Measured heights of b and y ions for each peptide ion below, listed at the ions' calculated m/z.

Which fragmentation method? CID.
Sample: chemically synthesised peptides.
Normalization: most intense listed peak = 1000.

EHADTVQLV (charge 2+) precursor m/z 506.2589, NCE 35
	231.17 (I=160) [y_2]
	359.23 (I=70) [y_3]
	391.18 (I=100) [b_7 2+]
	447.72 (I=1000) [b_8 2+]
	554.22 (I=10) [b_5]
	653.29 (I=120) [b_6]
	781.35 (I=420) [b_7]
	894.43 (I=140) [b_8]

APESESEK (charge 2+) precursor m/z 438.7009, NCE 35
	169.10 (I=50) [b_2]
	298.14 (I=30) [b_3]
	354.66 (I=10) [y_6 2+]
	363.19 (I=40) [y_3]
	403.18 (I=1000) [y_7 2+]
	492.23 (I=10) [y_4]
	514.21 (I=10) [b_5]
	579.26 (I=110) [y_5]
	708.30 (I=190) [y_6]
	730.29 (I=20) [b_7]
	805.36 (I=30) [y_7]

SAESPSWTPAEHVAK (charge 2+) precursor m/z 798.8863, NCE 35
	288.12 (I=30) [b_3]
	317.22 (I=20) [y_3]
	375.15 (I=80) [b_4]
	376.21 (I=10) [y_7 2+]
	426.73 (I=30) [y_8 2+]
	454.28 (I=140) [y_4]
	472.20 (I=60) [b_5]
	559.24 (I=60) [b_6]
	563.29 (I=40) [y_10 2+]
	583.32 (I=30) [y_5]
	611.81 (I=590) [y_11 2+]
	640.78 (I=30) [b_12 2+]
	654.36 (I=40) [y_6]
	655.33 (I=510) [y_12 2+]
	719.85 (I=160) [y_13 2+]
	725.83 (I=50) [b_14 2+]
	745.32 (I=200) [b_7]
	751.41 (I=1000) [y_7]
	755.37 (I=50) [y_14 2+]
	846.36 (I=200) [b_8]
	852.46 (I=710) [y_8]
	1038.54 (I=190) [y_9]
	1125.57 (I=130) [y_10]
	1143.50 (I=50) [b_11]
	1222.62 (I=540) [y_11]
	1280.55 (I=50) [b_12]
	1309.65 (I=80) [y_12]
	1379.62 (I=90) [b_13]
	1450.66 (I=50) [b_14]

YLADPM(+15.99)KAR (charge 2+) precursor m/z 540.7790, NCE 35
	246.16 (I=48) [y_2]
	277.15 (I=357) [b_2]
	309.67 (I=190) [y_5 2+]
	348.19 (I=95) [b_3]
	374.25 (I=48) [y_3]
	402.71 (I=357) [y_7 2+]
	459.25 (I=238) [y_8 2+]
	463.22 (I=500) [b_4]
	521.29 (I=24) [y_4]
	618.34 (I=1000) [y_5]
	733.37 (I=190) [y_6]
	804.40 (I=667) [y_7]
	906.44 (I=71) [b_8]

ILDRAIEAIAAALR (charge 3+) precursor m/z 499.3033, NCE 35
	175.12 (I=61) [y_1]
	251.16 (I=91) [y_5 2+]
	288.20 (I=182) [y_2]
	307.70 (I=61) [y_6 2+]
	341.72 (I=61) [b_6 2+]
	342.20 (I=61) [b_3]
	343.22 (I=61) [y_7 2+]
	359.24 (I=394) [y_3]
	406.24 (I=151) [b_7 2+]
	407.74 (I=61) [y_8 2+]
	430.28 (I=1000) [y_4]
	441.76 (I=667) [b_8 2+]
	464.28 (I=242) [y_9 2+]
	533.82 (I=667) [b_10 2+]
	569.34 (I=455) [b_5]
	577.85 (I=30) [y_11 2+]
	604.85 (I=364) [b_12 2+]
	614.40 (I=121) [y_6]
	635.37 (I=212) [y_12 2+]
	661.40 (I=61) [b_13 2+]
	682.42 (I=333) [b_6]
	685.44 (I=61) [y_7]
	691.91 (I=91) [y_13 2+]
	811.47 (I=91) [b_7]
	882.50 (I=455) [b_8]
	995.59 (I=30) [b_9]

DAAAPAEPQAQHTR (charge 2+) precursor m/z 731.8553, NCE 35
	258.11 (I=80) [b_3]
	276.17 (I=20) [y_2]
	329.15 (I=60) [b_4]
	413.23 (I=60) [y_3]
	419.22 (I=30) [y_7 2+]
	483.74 (I=20) [y_8 2+]
	541.28 (I=30) [y_4]
	567.79 (I=1000) [y_10 2+]
	594.28 (I=40) [b_12 2+]
	603.30 (I=140) [y_11 2+]
	612.32 (I=30) [y_5]
	626.28 (I=100) [b_7]
	638.82 (I=70) [y_12 2+]
	674.34 (I=110) [y_13 2+]
	723.33 (I=20) [b_8]
	837.43 (I=520) [y_7]
	922.43 (I=10) [b_10]
	966.48 (I=70) [y_8]
	1037.51 (I=40) [y_9]
	1050.49 (I=20) [b_11]
	1134.57 (I=440) [y_10]
	1187.54 (I=20) [b_12]
	1205.60 (I=10) [y_11]

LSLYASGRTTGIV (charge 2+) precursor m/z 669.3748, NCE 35
	231.17 (I=10) [y_2]
	288.19 (I=30) [y_3]
	314.21 (I=30) [b_3]
	389.24 (I=30) [y_4]
	477.27 (I=50) [b_4]
	490.29 (I=40) [y_5]
	512.77 (I=20) [y_10 2+]
	525.78 (I=20) [b_10 2+]
	548.31 (I=80) [b_5]
	554.29 (I=340) [b_11 2+]
	569.32 (I=90) [y_11 2+]
	610.84 (I=1000) [b_12 2+]
	612.83 (I=30) [y_12 2+]
	635.34 (I=40) [b_6]
	646.39 (I=60) [y_6]
	692.36 (I=10) [b_7]
	703.41 (I=220) [y_7]
	790.44 (I=390) [y_8]
	848.46 (I=100) [b_8]
	861.48 (I=380) [y_9]
	949.51 (I=90) [b_9]
	1024.54 (I=160) [y_10]
	1050.56 (I=160) [b_10]
	1107.58 (I=300) [b_11]
	1137.63 (I=20) [y_11]
	1220.66 (I=30) [b_12]

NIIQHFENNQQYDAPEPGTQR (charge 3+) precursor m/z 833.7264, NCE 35
	279.65 (I=10) [y_5 2+]
	303.18 (I=10) [y_2]
	392.70 (I=90) [y_7 2+]
	404.23 (I=20) [y_3]
	428.22 (I=30) [y_8 2+]
	461.25 (I=20) [y_4]
	485.73 (I=20) [y_9 2+]
	555.77 (I=10) [b_9 2+]
	558.30 (I=690) [y_5]
	567.26 (I=20) [y_10 2+]
	606.34 (I=20) [b_5]
	619.80 (I=60) [b_10 2+]
	631.29 (I=40) [y_11 2+]
	683.83 (I=200) [b_11 2+]
	687.34 (I=50) [y_6]
	695.32 (I=30) [y_12 2+]
	752.34 (I=50) [y_13 2+]
	753.40 (I=30) [b_6]
	765.36 (I=300) [b_12 2+]
	784.39 (I=1000) [y_7]
	809.37 (I=40) [y_14 2+]
	822.87 (I=230) [b_13 2+]
	855.43 (I=170) [y_8]
	858.39 (I=670) [b_14 2+]
	882.45 (I=50) [b_7]
	906.92 (I=30) [b_15 2+]
	970.46 (I=250) [y_9]
	971.44 (I=820) [b_16 2+]
	996.49 (I=40) [b_8]
	1019.97 (I=10) [b_17 2+]
	1048.48 (I=30) [b_18 2+]
	1079.98 (I=20) [y_18 2+]
	1099.00 (I=50) [b_19 2+]
	1110.53 (I=50) [b_9]
	1133.52 (I=160) [y_10]
	1136.52 (I=60) [y_19 2+]
	1163.03 (I=50) [b_20 2+]
	1238.59 (I=60) [b_10]
	1261.58 (I=30) [y_11]
	1366.65 (I=20) [b_11]
	1644.74 (I=20) [b_13]
	1715.78 (I=40) [b_14]

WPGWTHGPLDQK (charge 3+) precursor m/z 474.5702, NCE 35
	275.17 (I=350) [y_2]
	284.14 (I=30) [b_2]
	300.67 (I=30) [y_5 2+]
	329.18 (I=50) [y_6 2+]
	383.18 (I=60) [b_6 2+]
	390.20 (I=30) [y_3]
	397.71 (I=140) [y_7 2+]
	411.69 (I=40) [b_7 2+]
	448.24 (I=250) [y_8 2+]
	460.21 (I=1000) [b_8 2+]
	503.28 (I=20) [y_4]
	541.27 (I=190) [y_9 2+]
	569.79 (I=150) [y_10 2+]
	574.27 (I=690) [b_10 2+]
	600.34 (I=50) [y_5]
	618.31 (I=770) [y_11 2+]
	628.29 (I=10) [b_5]
	638.30 (I=370) [b_11 2+]
	657.36 (I=90) [y_6]
	765.35 (I=20) [b_6]

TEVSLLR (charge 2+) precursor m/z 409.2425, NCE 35
	175.12 (I=20) [y_1]
	231.10 (I=630) [b_2]
	288.20 (I=50) [y_2]
	294.20 (I=10) [y_5 2+]
	330.17 (I=140) [b_3]
	401.29 (I=100) [y_3]
	488.32 (I=360) [y_4]
	587.39 (I=1000) [y_5]
	716.43 (I=10) [y_6]

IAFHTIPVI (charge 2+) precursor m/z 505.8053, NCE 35
	185.13 (I=10) [b_2]
	231.17 (I=40) [y_2]
	328.22 (I=800) [y_3]
	390.72 (I=360) [b_7 2+]
	440.26 (I=770) [b_8 2+]
	441.31 (I=20) [y_4]
	449.26 (I=20) [y_8 2+]
	469.26 (I=20) [b_4]
	570.30 (I=20) [b_5]
	683.39 (I=1000) [b_6]
	780.44 (I=50) [b_7]
	826.48 (I=40) [y_7]
	879.51 (I=720) [b_8]

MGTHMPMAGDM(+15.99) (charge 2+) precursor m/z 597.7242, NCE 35
	279.61 (I=10) [b_5 2+]
	281.08 (I=260) [y_2]
	338.10 (I=390) [y_3]
	409.14 (I=580) [y_4]
	427.18 (I=150) [b_4]
	429.18 (I=20) [b_8 2+]
	453.17 (I=10) [y_8 2+]
	457.69 (I=40) [b_9 2+]
	503.69 (I=40) [y_9 2+]
	515.20 (I=470) [b_10 2+]
	532.20 (I=140) [y_10 2+]
	540.18 (I=180) [y_5]
	558.22 (I=880) [b_5]
	637.23 (I=790) [y_6]
	655.27 (I=70) [b_6]
	768.27 (I=240) [y_7]
	786.31 (I=760) [b_7]
	857.35 (I=1000) [b_8]
	905.33 (I=20) [y_8]
	914.37 (I=310) [b_9]
	1006.38 (I=20) [y_9]
	1029.40 (I=650) [b_10]
	1063.40 (I=40) [y_10]

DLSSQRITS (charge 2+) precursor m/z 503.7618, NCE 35
	207.10 (I=120) [y_2]
	229.12 (I=140) [b_2]
	316.15 (I=60) [b_3]
	320.18 (I=20) [y_3]
	344.17 (I=20) [b_6 2+]
	389.71 (I=190) [y_7 2+]
	400.72 (I=40) [b_7 2+]
	403.18 (I=30) [b_4]
	446.25 (I=60) [y_8 2+]
	451.24 (I=1000) [b_8 2+]
	476.28 (I=150) [y_4]
	531.24 (I=70) [b_5]
	604.34 (I=100) [y_5]
	687.34 (I=60) [b_6]
	691.37 (I=180) [y_6]
	778.41 (I=370) [y_7]
	800.43 (I=390) [b_7]
	901.47 (I=70) [b_8]

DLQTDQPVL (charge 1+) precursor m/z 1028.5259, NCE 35
	328.22 (I=30) [y_3]
	357.18 (I=40) [b_3]
	456.28 (I=100) [y_4]
	458.22 (I=70) [b_4]
	571.31 (I=70) [y_5]
	573.25 (I=170) [b_5]
	672.36 (I=80) [y_6]
	701.31 (I=1000) [b_6]
	798.36 (I=60) [b_7]
	800.41 (I=140) [y_7]
	897.43 (I=710) [b_8]
	913.50 (I=30) [y_8]